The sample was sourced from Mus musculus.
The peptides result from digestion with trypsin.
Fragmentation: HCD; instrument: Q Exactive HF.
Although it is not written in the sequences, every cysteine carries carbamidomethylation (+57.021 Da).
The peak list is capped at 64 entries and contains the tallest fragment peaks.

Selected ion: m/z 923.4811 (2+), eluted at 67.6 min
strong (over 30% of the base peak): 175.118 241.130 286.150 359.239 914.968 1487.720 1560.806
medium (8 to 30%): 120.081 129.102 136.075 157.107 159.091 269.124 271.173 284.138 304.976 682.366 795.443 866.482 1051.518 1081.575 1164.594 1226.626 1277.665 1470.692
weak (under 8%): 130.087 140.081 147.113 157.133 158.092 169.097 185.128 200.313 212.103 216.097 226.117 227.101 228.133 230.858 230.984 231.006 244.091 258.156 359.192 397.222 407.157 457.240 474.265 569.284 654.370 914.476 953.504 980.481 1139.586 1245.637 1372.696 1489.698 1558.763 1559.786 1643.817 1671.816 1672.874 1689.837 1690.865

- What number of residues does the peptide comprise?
  Residues: 15.

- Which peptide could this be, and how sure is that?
  REPWLLASQYQDAIR - 99%

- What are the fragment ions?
  imm(Y): 136.075
y1-18: 157.107
int. LA-28: 157.133
y1-17: 158.092
imm(W): 159.091
y1: 175.118
int. LA: 185.128
int. SQ: 216.097
int. EP: 227.101
int. QD: 244.091
a2: 258.156
b2-17: 269.124
y2-17: 271.173
int. PW: 284.138
b2: 286.150
y3: 359.239
int. PWL: 397.222
int. YQD: 407.157
y4-17: 457.240
y4: 474.265
b4: 569.284
a5: 654.370
b5: 682.366
b6: 795.443
b7: 866.482
prec-18^2: 914.476
prec-17^2: 914.968
b8: 953.504
y8: 980.481
y9: 1051.518
b9: 1081.575
y10: 1164.594
b10-18: 1226.626
y11: 1277.665
b11: 1372.696
b12-17: 1470.692
b12: 1487.720
b13: 1558.763
y13: 1560.806
b14: 1671.816
y14: 1689.837